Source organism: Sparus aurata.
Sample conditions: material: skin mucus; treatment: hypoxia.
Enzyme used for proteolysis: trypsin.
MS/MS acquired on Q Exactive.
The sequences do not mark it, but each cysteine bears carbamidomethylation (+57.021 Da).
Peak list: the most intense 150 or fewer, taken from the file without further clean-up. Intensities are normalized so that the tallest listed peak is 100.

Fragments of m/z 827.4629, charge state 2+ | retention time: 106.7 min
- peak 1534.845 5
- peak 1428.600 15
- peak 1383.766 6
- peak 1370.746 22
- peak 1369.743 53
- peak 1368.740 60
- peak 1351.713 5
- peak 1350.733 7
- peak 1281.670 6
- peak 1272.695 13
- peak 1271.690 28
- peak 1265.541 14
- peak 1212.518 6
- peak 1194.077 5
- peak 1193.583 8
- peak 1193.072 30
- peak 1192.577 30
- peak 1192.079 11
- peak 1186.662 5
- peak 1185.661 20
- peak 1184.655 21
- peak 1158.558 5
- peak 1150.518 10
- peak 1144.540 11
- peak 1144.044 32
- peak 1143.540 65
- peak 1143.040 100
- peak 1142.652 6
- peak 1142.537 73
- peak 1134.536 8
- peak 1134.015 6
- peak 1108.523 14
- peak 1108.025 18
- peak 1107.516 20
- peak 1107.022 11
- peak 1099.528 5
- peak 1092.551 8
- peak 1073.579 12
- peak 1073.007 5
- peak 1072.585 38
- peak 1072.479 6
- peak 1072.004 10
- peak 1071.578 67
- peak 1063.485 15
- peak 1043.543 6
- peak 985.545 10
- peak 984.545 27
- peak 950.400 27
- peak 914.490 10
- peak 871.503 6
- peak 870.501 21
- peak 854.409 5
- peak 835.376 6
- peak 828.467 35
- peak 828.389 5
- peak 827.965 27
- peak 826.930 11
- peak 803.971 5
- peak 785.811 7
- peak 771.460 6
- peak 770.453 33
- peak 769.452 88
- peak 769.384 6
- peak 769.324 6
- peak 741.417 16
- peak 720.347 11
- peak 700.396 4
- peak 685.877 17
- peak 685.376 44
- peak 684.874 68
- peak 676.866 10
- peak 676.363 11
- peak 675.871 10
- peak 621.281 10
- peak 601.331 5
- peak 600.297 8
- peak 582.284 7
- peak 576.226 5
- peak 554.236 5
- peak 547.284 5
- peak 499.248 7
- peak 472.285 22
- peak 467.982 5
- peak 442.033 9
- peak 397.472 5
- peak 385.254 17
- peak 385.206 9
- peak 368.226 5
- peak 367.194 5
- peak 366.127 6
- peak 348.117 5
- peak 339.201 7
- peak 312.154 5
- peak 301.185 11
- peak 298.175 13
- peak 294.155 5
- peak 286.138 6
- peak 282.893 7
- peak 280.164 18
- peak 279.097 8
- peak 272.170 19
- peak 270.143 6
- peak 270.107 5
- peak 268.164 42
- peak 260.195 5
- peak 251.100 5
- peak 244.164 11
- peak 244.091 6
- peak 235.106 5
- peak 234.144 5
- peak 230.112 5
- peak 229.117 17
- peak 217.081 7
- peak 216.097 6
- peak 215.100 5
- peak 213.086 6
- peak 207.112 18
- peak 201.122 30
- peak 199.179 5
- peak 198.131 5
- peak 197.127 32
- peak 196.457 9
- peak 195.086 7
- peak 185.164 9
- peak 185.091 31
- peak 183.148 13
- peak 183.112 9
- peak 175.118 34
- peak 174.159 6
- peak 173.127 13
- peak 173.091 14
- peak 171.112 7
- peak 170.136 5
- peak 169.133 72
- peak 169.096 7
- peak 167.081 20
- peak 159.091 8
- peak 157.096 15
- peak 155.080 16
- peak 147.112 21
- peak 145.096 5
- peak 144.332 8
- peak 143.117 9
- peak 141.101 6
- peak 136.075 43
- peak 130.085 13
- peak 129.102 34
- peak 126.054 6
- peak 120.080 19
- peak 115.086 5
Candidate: ATLPSLSNTPSLSPIR (firm, 99%)
Formula: C72H124N20O24
Calculated mass: 1652.9097 Da
Backbone bonds with an ion: 11 of 15
Protein match: Huntingtin (HTT, A0A671YLK0)
Position in protein: 1140-1155
Residues the ladder does not order: A1-T2, P10-L12, P14-I15
Annotation: y1+ = 175.118; y3+ = 385.254; y4+ = 472.285; y7+ = 769.452; y8+ = 870.501; y9+ = 984.545; y10+ = 1071.578; y11+ = 1184.655; y12+ = 1271.690; y13+ = 1368.740; y13++ = 684.874; y14++ = 741.417; b2+ = 173.091; y3-NH3+ = 368.226; y13-H2O+ = 1350.733; y13-NH3+ = 1351.713; y13-H2O++ = 675.871; y13-NH3++ = 676.363; b2-H2O+ = 155.080; b3-H2O+ = 268.164; a2+ = 145.096; LPS-H2O internal = 280.164; TPS internal = 286.138; LPS internal = 298.175; PSLS internal = 385.206; PSLSN internal = 499.248; PSLSNT internal = 600.297; y13-NH3++ 13C = 676.866; y13++ 13C = 685.376; y13++ 13C2 = 685.877; y7+ 13C = 770.453; y7+ 13C2 = 771.460; y8+ 13C = 871.503; y9+ 13C = 985.545; y10+ 13C = 1072.585; y11+ 13C = 1185.661; y11+ 13C2 = 1186.662; y12+ 13C = 1272.695; y13+ 13C = 1369.743; y13+ 13C2 = 1370.746